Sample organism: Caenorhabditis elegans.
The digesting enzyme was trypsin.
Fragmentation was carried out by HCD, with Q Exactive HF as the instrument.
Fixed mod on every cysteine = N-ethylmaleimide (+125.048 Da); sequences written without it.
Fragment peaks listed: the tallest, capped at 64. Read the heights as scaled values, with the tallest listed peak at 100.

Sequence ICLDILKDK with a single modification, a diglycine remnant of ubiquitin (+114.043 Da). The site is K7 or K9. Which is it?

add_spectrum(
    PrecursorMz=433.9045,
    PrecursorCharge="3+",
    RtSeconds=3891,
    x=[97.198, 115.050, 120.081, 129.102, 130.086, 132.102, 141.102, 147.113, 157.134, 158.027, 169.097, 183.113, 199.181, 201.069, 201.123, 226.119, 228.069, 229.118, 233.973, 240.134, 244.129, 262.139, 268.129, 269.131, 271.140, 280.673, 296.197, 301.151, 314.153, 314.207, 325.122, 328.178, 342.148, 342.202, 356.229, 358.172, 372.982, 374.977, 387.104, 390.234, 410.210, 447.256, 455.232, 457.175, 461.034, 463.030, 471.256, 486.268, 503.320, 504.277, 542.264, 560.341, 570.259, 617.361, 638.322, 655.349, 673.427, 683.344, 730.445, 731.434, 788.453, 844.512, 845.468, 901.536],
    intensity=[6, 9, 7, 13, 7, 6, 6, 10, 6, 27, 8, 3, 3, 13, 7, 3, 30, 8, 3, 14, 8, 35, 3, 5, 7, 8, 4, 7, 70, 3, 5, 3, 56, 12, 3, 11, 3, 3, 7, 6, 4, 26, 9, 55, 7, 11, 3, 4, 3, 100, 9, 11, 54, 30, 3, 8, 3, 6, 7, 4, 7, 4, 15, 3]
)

y1 at 147.113 and y2 at 262.139 can be explained by K7 but not by K9. The site of modification is K7; the peptide is ICLDILK[GG]DK.

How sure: 99%
Peak labels: [(147.113, "y1"), (262.139, "y2"), (504.277, "y3"), (617.361, "y4"), (730.445, "y5"), (845.468, "y6"), (342.148, "b2"), (455.232, "b3"), (570.259, "b4"), (683.344, "b5"), (129.102, "y1-H2O"), (130.086, "y1-NH3"), (244.129, "y2-H2O"), (486.268, "y3-H2O"), (314.153, "a2"), (542.264, "a4"), (655.349, "a5"), (201.123, "int(LD-CO)"), (229.118, "int(LD)"), (342.202, "int(LDI)"), (356.229, "int(LK[GG])"), (358.172, "int(K[GG]D)"), (457.175, "int(CLD)"), (471.256, "int(LK[GG]D)")]